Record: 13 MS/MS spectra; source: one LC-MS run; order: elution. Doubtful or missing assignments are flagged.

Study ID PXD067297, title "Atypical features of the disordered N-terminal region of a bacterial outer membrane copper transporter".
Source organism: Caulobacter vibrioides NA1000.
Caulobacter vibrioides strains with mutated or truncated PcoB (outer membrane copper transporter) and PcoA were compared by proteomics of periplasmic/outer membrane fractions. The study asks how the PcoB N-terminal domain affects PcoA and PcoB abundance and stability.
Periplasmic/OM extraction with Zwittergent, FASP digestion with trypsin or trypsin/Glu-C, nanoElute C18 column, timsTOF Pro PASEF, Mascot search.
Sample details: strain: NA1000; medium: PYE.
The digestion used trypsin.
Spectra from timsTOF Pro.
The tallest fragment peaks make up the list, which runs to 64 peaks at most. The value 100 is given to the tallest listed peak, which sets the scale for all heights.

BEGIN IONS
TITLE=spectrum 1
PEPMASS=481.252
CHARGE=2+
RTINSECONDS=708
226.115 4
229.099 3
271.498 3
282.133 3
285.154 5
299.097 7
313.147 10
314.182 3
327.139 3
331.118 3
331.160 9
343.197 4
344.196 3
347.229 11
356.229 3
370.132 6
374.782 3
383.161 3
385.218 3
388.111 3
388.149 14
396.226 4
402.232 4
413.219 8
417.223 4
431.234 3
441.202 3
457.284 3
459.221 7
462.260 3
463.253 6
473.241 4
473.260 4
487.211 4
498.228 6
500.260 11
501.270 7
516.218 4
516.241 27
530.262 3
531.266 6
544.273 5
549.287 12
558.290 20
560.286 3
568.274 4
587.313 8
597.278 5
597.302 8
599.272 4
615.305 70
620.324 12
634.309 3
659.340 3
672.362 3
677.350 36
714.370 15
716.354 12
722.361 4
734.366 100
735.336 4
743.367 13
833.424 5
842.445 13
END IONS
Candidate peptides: no reliable match

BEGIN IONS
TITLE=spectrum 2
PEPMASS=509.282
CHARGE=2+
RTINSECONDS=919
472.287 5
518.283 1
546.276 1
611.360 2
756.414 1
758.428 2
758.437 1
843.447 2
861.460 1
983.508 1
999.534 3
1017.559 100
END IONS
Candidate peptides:
#1 GGQFRPISR (0.90)
Molecular formula: C44H72N16O12 | Theoretical neutral mass: 1016.5516 Da | Explained intensity: 94% | Protein: Heme chaperone-apocytochrome heme-lyase (CCNA_02848, A0A0H3CBM0) | Residues: 339-347
Ion assignments: [(472.29, "y4"), (546.28, "b5"), (756.41, "b7"), (843.45, "b8"), (611.36, "y5-NH3"), (758.43, "y6-NH3"), (518.28, "a5"), (1017.56, "precursor")]

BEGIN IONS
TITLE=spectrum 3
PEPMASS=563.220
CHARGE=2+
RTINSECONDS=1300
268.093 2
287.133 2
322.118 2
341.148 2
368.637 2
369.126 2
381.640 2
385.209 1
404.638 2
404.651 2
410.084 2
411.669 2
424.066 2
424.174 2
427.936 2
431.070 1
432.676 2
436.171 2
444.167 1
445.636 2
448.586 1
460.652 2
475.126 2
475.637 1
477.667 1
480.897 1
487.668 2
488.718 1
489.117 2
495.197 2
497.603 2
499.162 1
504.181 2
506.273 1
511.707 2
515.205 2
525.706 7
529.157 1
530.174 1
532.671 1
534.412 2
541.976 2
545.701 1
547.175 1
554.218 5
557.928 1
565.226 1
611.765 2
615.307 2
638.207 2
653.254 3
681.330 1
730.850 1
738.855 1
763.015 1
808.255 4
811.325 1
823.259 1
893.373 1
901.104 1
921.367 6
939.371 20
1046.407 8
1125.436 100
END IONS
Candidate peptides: unknown

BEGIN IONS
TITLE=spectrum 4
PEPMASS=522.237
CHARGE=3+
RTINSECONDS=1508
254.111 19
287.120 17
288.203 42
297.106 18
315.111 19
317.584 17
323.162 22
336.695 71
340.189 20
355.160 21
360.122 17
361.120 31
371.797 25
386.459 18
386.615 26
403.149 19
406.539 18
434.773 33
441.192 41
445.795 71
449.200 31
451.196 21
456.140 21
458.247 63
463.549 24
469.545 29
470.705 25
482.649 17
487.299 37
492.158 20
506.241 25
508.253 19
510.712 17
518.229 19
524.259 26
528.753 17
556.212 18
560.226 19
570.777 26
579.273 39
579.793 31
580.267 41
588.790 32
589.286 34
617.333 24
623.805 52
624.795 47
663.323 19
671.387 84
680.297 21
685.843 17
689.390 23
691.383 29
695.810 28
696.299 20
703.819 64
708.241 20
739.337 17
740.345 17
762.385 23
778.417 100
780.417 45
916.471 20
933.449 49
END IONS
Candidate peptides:
#1 SAC[+57.0215]AEMHSGFQALR (0.99)
Molecular formula: C64H101N21O21S2 | Theoretical neutral mass: 1563.6922 Da | Explained intensity: 30% | Protein: Glutathione S-transferase (CCNA_02569, A0A0H3CA44) | Residues: 96-109
Ion assignments: [(288.20, "y2"), (487.30, "y4"), (691.38, "y6"), (778.42, "y7"), (458.25, "y8^2+"), (623.81, "y11^2+"), (703.82, "y12^2+"), (469.55, "y12^3+"), (739.34, "y13^2+"), (695.81, "b13^2+"), (617.33, "y5-NH3"), (579.27, "y10-H2O^2+"), (361.12, "internal C[+57.0215]AE"), (492.16, "internal C[+57.0215]AEM")]

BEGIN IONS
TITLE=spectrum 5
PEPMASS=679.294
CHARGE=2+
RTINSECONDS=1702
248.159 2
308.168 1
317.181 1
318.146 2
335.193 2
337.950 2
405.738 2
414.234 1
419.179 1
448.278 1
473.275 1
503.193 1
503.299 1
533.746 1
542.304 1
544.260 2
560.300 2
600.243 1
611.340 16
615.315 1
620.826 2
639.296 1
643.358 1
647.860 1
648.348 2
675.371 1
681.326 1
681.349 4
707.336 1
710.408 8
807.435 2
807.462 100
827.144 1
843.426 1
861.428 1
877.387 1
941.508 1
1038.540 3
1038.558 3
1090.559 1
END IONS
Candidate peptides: no peptide assigned

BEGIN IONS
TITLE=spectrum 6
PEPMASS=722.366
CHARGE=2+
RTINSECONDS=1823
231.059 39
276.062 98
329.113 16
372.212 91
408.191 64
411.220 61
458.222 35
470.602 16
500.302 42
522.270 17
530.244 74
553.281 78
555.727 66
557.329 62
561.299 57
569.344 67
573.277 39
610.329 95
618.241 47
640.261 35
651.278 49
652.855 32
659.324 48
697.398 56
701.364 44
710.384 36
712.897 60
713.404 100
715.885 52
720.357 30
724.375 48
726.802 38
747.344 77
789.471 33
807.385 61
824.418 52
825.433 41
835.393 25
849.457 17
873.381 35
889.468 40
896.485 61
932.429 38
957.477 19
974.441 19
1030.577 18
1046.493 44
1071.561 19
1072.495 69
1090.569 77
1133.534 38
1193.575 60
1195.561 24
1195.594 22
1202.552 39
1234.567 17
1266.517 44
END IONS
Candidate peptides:
#1 LHYDAFPEVPQK (0.90)
Molecular formula: C68H98N16O19 | Theoretical neutral mass: 1442.7194 Da | Explained intensity: 10% | Protein: histidine kinase (CCNA_03272, A0A0H3CB79) | Residues: 62-73
Ion assignments: [(697.40, "y6"), (1193.58, "y10"), (747.34, "b6"), (1072.50, "b9")]

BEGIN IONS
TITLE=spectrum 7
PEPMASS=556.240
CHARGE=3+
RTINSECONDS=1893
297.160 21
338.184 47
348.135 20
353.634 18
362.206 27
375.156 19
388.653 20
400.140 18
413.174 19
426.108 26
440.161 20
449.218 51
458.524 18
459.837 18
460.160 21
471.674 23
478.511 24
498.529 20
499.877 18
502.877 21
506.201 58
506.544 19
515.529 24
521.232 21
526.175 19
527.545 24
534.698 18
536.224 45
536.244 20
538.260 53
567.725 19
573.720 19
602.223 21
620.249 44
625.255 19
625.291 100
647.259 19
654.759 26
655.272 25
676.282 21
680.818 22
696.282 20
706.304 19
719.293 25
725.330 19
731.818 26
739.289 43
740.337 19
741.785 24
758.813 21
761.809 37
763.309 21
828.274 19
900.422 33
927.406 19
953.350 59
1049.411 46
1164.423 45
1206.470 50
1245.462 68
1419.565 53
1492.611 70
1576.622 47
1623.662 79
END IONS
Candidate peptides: no peptide assigned

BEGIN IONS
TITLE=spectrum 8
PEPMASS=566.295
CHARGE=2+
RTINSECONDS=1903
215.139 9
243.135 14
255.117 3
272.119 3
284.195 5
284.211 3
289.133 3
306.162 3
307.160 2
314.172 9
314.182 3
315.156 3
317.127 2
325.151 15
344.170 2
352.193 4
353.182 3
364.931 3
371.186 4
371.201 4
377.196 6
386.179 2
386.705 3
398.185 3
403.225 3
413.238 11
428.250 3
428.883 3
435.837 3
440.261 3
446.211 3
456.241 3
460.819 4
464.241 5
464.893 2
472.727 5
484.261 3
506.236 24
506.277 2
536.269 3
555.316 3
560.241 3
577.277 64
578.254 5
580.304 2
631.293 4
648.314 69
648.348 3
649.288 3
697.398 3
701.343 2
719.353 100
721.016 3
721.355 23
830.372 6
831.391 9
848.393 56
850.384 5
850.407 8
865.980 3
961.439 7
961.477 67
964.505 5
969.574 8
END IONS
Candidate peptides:
#1 AVLEAAAEAMR (0.99)
Molecular formula: C47H82N14O16S | Theoretical neutral mass: 1130.5754 Da | Explained intensity: 71% | Protein: site-specific DNA-methyltransferase (adenine-specific) (CCNA_00869, A0A0H3C6H9) | Residues: 352-362
Ion assignments: [(306.16, "y2"), (377.20, "y3"), (506.24, "y4"), (577.28, "y5"), (648.31, "y6"), (719.35, "y7"), (848.39, "y8"), (961.48, "y9"), (284.20, "b3"), (413.24, "b4"), (555.32, "b6"), (289.13, "y2-NH3"), (560.24, "y5-NH3"), (631.29, "y6-NH3"), (701.34, "y7-H2O"), (830.37, "y8-H2O"), (472.73, "y9-NH3^2+"), (215.14, "internal LE-CO"), (243.14, "internal LE"), (314.17, "internal LEA")]

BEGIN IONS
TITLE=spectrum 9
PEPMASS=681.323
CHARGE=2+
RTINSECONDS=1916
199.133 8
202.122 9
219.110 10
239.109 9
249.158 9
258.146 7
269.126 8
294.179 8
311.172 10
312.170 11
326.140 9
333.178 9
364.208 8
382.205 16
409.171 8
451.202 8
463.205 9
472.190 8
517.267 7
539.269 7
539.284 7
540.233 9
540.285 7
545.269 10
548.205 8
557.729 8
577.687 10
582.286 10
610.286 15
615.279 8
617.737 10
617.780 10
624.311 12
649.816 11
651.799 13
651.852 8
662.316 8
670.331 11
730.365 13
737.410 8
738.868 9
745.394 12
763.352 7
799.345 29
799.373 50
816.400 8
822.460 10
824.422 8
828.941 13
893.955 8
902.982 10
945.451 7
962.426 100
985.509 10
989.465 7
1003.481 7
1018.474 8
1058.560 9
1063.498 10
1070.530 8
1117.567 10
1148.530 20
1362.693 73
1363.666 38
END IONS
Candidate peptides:
#1 AAASVYEMGSTFK (0.99)
Molecular formula: C60H92N14O20S | Theoretical neutral mass: 1360.6333 Da | Explained intensity: 29% | Protein: Probable peptidoglycan D,D-transpeptidase FtsI (ftsI, B8H0A0) | Residues: 287-299
Ion assignments: [(294.18, "y2"), (539.28, "y5"), (670.33, "y6"), (799.37, "y7"), (962.43, "y8"), (1148.53, "y10"), (610.29, "y11^2+"), (382.21, "b5-H2O"), (545.27, "b6-H2O"), (258.15, "internal ASV")]

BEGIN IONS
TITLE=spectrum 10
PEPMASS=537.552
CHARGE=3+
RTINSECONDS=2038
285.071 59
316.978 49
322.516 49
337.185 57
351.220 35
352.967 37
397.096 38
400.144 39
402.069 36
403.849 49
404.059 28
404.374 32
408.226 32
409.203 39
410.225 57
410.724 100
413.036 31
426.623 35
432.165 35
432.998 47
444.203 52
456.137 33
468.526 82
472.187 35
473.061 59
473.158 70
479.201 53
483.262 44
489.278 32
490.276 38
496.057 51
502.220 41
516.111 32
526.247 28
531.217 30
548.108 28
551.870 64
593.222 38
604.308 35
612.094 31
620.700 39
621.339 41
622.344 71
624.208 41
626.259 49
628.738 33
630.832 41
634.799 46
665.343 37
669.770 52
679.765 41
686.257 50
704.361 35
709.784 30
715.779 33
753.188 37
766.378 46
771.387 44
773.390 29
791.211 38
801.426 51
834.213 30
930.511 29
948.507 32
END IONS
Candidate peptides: no confident match

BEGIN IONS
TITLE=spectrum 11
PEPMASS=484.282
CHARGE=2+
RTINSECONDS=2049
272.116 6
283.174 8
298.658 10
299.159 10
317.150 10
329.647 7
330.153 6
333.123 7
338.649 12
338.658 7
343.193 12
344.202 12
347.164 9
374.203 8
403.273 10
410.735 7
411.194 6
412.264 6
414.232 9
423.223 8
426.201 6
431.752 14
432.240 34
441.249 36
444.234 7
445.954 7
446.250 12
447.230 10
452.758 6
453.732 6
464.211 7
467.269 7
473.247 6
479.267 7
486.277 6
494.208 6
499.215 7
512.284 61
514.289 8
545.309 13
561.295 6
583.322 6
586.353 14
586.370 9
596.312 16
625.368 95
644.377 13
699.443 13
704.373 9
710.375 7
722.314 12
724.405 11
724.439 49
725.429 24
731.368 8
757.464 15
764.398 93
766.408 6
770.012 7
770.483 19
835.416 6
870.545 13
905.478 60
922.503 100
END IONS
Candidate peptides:
#1 DKVIAFFK (0.98)
Molecular formula: C48H74N10O11 | Theoretical neutral mass: 966.5539 Da | Explained intensity: 25% | Protein: Esterase lipase family protein (CCNA_00037, A0A0H3C2K6) | Residues: 250-257
Ion assignments: [(441.25, "y3"), (512.28, "y4"), (625.37, "y5"), (724.44, "y6"), (343.19, "b3"), (479.27, "internal IAFF")]

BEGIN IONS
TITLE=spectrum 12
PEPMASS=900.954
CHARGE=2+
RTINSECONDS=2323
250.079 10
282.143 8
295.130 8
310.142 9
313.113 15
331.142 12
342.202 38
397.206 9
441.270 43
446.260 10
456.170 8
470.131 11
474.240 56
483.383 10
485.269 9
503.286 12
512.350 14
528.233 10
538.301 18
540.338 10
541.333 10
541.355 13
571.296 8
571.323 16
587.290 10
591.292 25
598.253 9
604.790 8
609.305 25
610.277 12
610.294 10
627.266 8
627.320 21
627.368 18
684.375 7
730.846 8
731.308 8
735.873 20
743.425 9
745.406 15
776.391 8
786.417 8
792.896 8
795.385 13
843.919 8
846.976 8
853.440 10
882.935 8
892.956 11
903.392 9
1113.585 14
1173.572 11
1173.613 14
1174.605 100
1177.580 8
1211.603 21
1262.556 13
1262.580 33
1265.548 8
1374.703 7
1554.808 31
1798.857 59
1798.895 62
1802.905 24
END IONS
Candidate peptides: no reliable match
Part of the spectrum fits: VIEVVSDDAELEGEIGK (2+), giving b3 342.20, b4 441.27, y4 446.26, y5 503.29, b5 540.34, b6 627.37, y7 745.41, y12 1262.58

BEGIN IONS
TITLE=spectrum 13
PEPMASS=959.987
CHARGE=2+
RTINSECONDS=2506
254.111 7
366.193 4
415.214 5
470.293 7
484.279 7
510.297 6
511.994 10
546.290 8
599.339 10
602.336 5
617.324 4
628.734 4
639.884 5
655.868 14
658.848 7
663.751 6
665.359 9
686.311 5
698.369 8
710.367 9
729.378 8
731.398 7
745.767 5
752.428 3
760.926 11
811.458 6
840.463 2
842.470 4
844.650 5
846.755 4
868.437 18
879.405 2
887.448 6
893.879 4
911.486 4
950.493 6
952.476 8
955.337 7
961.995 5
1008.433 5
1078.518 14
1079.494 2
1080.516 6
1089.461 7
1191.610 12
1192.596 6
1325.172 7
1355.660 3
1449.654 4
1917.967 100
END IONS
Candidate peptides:
#1 ALLTAEEIAQFDAYHAR (0.90)
Molecular formula: C86H131N23O27 | Theoretical neutral mass: 1917.9585 Da | Explained intensity: 16% | Protein: Xaa-pro aminopeptidase (CCNA_01593, A0A0H3C8H0) | Residues: 563-579
Ion assignments: [(617.32, "y5"), (879.41, "y7"), (1078.52, "y9"), (1191.61, "y10"), (1449.65, "y12"), (470.29, "b5"), (599.34, "b6"), (366.19, "y3-NH3"), (710.37, "b7-H2O"), (1355.66, "b13-H2O")]